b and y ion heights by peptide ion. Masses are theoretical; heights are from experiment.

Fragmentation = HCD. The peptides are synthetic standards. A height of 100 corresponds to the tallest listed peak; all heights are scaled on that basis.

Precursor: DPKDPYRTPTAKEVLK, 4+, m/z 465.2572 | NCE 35
147.1128 52 y1
213.0870 7 b2
260.1969 25 y2
308.7050 5 y5 2+
341.1819 73 b3
344.2236 3 y6 2+
359.2653 12 y3
456.2089 22 b4
468.2733 100 y12 3+
488.3079 28 y4
506.6156 19 y13 3+
549.3139 32 y14 3+
581.6649 10 y15 3+
616.4028 12 y5
653.3799 15 y11 2+
687.4399 10 y6
701.9062 34 y12 2+
759.4197 18 y13 2+

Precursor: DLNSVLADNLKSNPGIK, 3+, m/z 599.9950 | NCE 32
147.1128 13 y1
159.1128 8 y3 2+
229.1183 40 b2
260.1969 4 y2
317.2183 2 y3
343.1612 13 b3
414.2711 25 y4
430.1932 8 b4
485.7876 12 y9 2+
528.3140 6 y5
543.3011 17 y10 2+
578.8196 44 y11 2+
615.3461 25 y6
635.3617 100 y12 2+
684.8959 33 y13 2+
728.4119 37 y14 2+
743.4410 21 y7
785.4334 42 y15 2+
856.5251 8 y8
970.5680 10 y9
1085.5950 15 y10
1156.6321 21 y11
1269.7162 12 y12

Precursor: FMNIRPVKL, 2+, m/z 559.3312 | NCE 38
132.1019 9 y1
260.1969 19 y2
279.1162 16 b2
331.6758 3 b5 2+
393.1591 12 b3
420.2767 1 y7 2+
456.3181 10 y4
485.7970 3 y8 2+
506.2432 1 b4
612.4191 19 y5
662.3443 12 b5
725.5032 19 y6
759.3970 5 b6
839.5461 100 y7
858.4655 12 b7
970.5866 38 y8
986.5604 9 b8

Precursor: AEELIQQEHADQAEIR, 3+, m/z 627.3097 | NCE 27
175.1190 8 y1
201.0870 66 b2
288.2030 10 y2
330.1296 36 b3
417.2456 3 y3
443.2137 18 b4
470.2358 8 y8 2+
488.2827 4 y4
534.7571 6 y9 2+
556.2977 7 b5
598.7864 15 y10 2+
616.3413 8 y5
662.8157 46 y11 2+
719.3577 87 y12 2+
731.3682 9 y6
775.8997 56 y13 2+
802.4053 10 y7
812.4149 4 b7
840.4210 100 y14 2+
904.9423 5 y15 2+
939.4643 11 y8
941.4575 2 b8
1068.5068 7 y9
1196.5654 5 y10
1324.6240 3 y11

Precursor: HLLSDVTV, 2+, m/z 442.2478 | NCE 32
110.0706 30 immonium H
118.0863 49 y1
219.1339 54 y2
251.1503 63 b2
364.2343 16 b3
383.7083 7 b7 2+
451.2664 5 b4
566.2933 100 b5
665.3617 42 b6
766.4094 7 b7

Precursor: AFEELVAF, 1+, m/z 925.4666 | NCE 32
166.0863 4 y1
219.1128 61 b2
237.1234 10 y2
336.1918 2 y3
348.1554 51 b3
477.1980 100 b4
590.2820 55 b5
689.3505 11 b6
760.3876 3 b7

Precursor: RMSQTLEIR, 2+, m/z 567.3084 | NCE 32
175.1190 35 y1
288.2030 100 y2
359.1892 1 b6 2+
417.2456 2 y3
423.7105 2 b7 2+
503.2395 3 b4
530.3297 2 y4
604.2872 7 b5
631.3774 2 y5
717.3712 9 b6
759.4359 4 y6
846.4138 89 b7
959.4979 13 b8
977.5084 16 y8

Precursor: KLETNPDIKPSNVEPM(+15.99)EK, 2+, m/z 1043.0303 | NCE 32
147.1128 2 y1
242.1863 6 b2
276.1554 6 y2
371.2289 11 b3
423.1908 6 y3
472.2766 9 b4
520.2436 100 y4
586.3195 17 b5
649.2861 11 y5
748.3546 4 y6
783.4121 2 b14 2+
798.3992 34 b7
905.4562 4 b16 2+
911.4833 30 b8
949.4295 2 y8
969.9775 2 b17 2+
978.9828 4 y17 2+
1039.5782 28 b9
1046.4823 36 y9
1174.5773 13 y10
1223.6631 13 b11
1287.6613 13 y11
1337.7059 4 b12
1436.7744 21 b13
1499.7410 19 y13
1565.8170 40 b14

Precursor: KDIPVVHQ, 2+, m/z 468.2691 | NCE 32
147.0764 29 y1
244.1292 30 b2
284.1353 87 y2
290.1661 4 y5 2+
357.2133 31 b3
383.2037 27 y3
395.2345 4 b7 2+
482.2722 5 y4
553.3344 6 b5
579.3250 100 y5
652.4028 22 b6
692.4090 23 y6
789.4617 8 b7
807.4359 23 y7

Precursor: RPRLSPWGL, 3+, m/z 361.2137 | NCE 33
132.1019 100 y1
189.1234 46 y2
205.6348 21 b3 2+
254.1611 8 b2
262.1768 7 b4 2+
305.6928 52 b5 2+
354.2192 19 b6 2+
410.2623 4 b3
447.2589 32 b7 2+
475.7696 36 b8 2+
523.3463 7 b4
610.3784 3 b5
707.4311 12 b6